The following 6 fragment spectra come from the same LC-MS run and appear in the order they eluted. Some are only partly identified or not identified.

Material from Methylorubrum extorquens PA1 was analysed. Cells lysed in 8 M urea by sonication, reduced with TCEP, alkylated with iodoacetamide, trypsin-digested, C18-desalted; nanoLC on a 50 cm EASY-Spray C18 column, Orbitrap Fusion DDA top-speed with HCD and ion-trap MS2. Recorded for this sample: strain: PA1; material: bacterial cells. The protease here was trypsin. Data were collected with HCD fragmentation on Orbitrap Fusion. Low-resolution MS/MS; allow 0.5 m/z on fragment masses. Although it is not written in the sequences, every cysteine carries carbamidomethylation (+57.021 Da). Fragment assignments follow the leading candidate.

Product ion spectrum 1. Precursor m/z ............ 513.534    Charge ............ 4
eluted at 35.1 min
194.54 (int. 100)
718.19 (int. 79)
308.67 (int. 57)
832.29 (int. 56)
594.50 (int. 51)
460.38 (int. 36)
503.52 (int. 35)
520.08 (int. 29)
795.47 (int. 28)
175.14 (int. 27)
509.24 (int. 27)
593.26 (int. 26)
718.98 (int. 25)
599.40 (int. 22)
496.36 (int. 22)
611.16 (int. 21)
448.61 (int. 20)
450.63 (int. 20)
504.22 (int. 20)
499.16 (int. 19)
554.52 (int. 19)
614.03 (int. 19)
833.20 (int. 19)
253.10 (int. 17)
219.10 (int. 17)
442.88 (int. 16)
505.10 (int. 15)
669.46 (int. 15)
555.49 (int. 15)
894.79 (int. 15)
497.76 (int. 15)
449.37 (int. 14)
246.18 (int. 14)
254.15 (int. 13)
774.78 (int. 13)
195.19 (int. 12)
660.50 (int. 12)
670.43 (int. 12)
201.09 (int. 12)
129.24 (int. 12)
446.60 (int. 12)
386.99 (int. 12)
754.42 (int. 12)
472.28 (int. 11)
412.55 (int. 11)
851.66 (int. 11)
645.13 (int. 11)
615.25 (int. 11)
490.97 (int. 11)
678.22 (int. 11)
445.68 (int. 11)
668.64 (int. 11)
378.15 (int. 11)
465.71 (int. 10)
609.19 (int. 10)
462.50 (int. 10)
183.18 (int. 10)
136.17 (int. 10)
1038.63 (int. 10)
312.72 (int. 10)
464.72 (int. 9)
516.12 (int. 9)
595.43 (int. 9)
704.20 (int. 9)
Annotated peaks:
  175.14 y1
  194.54 y3++
  308.67 y5++
  496.36 b4
  503.52 y4
  554.52 b10++
  594.50 y16+++
  599.40 y5-NH3
  611.16 b11++
  614.03 y11++
  660.50 b12++
  718.19 b13++
  774.78 b14++
  832.29 b15++
  851.66 b16-H2O++
Candidate: LRPEATRPGEIVDLDGRR as its M+1 isotope
Est. probability: 0.99
Molecular formula: C86H148N30O28
Protein: tRNA-specific 2-thiouridylase MnmA (mnmA, A9W8W7)

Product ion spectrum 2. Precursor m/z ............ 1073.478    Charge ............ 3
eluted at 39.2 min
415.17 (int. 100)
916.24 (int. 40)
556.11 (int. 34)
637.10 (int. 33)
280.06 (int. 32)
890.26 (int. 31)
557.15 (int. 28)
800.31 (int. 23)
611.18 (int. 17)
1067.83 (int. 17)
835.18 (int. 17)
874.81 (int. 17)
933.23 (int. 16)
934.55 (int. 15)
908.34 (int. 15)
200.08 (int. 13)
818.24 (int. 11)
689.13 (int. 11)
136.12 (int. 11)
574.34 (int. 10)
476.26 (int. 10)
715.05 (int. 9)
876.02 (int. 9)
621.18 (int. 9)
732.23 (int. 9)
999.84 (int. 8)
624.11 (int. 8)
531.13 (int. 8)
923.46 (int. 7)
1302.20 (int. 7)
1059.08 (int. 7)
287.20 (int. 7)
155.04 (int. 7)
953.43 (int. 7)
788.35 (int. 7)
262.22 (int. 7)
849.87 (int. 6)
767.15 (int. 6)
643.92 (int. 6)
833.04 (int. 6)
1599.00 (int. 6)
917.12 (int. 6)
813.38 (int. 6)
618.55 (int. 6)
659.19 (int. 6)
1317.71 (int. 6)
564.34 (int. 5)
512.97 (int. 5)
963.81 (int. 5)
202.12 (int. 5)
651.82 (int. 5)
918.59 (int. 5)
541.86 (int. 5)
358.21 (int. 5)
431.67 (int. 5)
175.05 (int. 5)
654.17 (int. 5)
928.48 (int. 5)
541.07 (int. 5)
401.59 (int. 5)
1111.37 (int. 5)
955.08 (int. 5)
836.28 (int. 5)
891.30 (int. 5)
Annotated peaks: nothing assigned
Candidate: unidentified

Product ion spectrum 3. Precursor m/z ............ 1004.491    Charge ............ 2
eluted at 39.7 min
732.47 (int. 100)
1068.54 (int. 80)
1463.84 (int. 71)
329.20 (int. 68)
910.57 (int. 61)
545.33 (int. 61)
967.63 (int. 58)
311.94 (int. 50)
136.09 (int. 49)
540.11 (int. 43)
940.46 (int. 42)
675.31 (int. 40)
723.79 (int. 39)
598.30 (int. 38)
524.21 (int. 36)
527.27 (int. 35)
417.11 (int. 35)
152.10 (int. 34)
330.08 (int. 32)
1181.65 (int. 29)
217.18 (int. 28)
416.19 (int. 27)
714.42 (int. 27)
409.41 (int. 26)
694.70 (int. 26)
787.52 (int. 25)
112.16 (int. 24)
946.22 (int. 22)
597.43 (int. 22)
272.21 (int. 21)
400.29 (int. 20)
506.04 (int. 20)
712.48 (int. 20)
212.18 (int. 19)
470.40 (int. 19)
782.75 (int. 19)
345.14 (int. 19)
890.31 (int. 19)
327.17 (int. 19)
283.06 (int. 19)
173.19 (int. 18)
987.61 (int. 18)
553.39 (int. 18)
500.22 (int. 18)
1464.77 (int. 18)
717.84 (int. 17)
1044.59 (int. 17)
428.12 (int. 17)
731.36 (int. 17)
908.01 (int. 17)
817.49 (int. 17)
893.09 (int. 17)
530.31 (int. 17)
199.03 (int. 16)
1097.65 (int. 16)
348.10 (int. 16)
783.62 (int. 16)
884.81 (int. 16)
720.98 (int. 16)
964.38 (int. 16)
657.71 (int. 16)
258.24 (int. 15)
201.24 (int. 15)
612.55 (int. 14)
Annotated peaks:
  173.19 a2
  201.24 b2
  272.21 y2
  329.20 y3
  417.11 b4
  527.27 b5-H2O
  545.33 b5
  598.30 y6
  712.48 y7
  732.47 y15++
  910.57 y9
  940.46 b9
  967.63 y10
  1068.54 y11
  1181.65 y12
  1463.84 y15
  1464.77 y15 13C
Candidate: VTDTQPGQLTGPTNGPN(+0.98)GPR
Est. probability: 0.65
Other candidates: VTDTQPGQLTGPTN(+0.98)GPNGPR [0.30]
Too few site-determining ions to place the modification firmly.

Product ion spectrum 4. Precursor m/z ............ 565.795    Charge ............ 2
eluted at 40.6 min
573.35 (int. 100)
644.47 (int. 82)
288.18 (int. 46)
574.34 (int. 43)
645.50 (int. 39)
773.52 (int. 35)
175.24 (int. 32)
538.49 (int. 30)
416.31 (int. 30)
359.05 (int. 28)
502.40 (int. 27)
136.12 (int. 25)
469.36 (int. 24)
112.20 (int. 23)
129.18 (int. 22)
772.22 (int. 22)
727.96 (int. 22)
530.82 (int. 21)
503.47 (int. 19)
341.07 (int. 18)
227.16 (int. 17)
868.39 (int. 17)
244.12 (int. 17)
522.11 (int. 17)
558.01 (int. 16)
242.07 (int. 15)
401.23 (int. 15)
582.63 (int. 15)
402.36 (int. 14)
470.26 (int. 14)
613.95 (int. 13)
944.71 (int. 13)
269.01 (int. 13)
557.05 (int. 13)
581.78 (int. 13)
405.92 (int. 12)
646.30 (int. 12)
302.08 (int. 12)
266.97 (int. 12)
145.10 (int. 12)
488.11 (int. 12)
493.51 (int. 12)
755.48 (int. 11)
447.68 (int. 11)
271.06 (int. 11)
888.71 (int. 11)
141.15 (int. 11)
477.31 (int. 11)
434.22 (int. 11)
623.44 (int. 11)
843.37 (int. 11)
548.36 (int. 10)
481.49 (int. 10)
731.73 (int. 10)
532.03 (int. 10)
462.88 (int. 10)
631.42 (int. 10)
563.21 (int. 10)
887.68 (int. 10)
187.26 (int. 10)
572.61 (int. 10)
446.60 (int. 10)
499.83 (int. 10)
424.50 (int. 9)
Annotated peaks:
  175.24 y1
  227.16 b3-NH3
  244.12 b3
  288.18 y2
  341.07 b4-H2O
  359.05 b4
  401.23 y3
  502.40 y4
  557.05 precursor-H2O++
  573.35 y5
  574.34 y5 13C
  644.47 y6
  645.50 y6 13C
  843.37 b9
Candidate: AN(+0.98)GDQAATLIR
Est. probability: 0.98
Molecular formula: C46H79N15O18

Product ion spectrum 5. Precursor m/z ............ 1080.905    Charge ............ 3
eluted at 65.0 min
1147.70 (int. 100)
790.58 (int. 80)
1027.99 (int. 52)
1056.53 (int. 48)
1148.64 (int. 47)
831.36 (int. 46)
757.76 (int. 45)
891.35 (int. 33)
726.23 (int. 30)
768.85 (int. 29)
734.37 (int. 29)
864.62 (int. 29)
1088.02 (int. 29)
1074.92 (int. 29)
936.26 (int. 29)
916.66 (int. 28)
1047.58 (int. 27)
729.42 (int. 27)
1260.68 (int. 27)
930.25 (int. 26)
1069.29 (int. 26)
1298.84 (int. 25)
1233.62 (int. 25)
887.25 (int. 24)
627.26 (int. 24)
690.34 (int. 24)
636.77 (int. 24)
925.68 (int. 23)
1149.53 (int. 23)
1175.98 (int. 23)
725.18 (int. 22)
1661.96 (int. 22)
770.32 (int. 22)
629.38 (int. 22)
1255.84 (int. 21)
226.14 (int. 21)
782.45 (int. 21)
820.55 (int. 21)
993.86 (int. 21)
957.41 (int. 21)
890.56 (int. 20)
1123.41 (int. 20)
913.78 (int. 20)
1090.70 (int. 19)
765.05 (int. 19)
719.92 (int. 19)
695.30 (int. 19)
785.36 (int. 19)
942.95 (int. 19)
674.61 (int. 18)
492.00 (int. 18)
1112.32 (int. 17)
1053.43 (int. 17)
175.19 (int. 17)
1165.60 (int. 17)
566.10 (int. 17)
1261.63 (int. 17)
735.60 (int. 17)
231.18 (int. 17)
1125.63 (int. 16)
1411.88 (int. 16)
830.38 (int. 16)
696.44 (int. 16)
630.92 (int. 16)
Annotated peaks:
  492.00 b9++
  629.38 y5-NH3
  630.92 y12++
  782.45 y15++
  790.58 b15++
  820.55 y7
  831.36 y16++
  864.62 b8-NH3
  891.35 y8
  936.26 y18-H2O++
  993.86 y19++
  1027.99 y20-H2O++
  1074.92 precursor-H2O+++
  1090.70 y10
  1147.70 y11
  1148.64 y11 13C
  1260.68 y12
  1261.63 y12 13C
Candidate: AIKRVEAITQGSPLDPATMIGAQASSEQLEK as its M+1 isotope
Est. probability: 0.85
Other candidates: AIKRVEAITQ(+0.98)GSPLDPATMIGAQASSEQLEK [0.05]
A deamidated peptide is hard to tell from a heavier isotope of the unmodified one.
Molecular formula: C138H235N39O48S
Protein: Aldehyde dehydrogenase (aldA, A0A1S1P1Q5)

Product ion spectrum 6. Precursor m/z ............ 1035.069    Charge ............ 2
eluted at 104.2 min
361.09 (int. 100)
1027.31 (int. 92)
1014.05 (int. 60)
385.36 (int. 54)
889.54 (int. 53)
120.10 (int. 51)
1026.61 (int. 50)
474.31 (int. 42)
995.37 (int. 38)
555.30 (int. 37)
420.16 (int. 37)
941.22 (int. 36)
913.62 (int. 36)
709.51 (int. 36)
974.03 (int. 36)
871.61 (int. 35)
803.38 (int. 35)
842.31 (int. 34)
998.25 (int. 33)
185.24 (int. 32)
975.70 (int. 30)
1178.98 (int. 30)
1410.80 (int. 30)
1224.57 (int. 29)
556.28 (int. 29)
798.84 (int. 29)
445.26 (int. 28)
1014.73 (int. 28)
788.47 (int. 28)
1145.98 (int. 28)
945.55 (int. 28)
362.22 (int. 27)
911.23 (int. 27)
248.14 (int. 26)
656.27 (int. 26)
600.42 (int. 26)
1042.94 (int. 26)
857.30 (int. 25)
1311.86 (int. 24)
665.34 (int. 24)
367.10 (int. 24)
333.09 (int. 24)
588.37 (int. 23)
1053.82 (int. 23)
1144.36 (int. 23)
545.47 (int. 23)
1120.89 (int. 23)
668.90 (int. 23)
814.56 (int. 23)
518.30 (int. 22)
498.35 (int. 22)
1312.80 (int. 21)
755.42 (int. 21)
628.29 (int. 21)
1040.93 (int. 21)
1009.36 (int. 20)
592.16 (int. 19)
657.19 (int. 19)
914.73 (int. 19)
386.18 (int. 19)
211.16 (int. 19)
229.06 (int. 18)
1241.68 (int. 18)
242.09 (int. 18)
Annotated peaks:
  120.10 imm(F)
  248.14 b2
  333.09 a3
  361.09 b3
  362.22 b3 13C
  385.36 y3
  386.18 y3 13C
  474.31 b4
  588.37 b6
  798.84 y16++
  975.70 y9
  1311.86 y12
  1312.80 y12 13C
  1410.80 y13
Candidate: (+43.01)-GFILGGAVAHQLSSGFVPIR
Est. probability: 0.40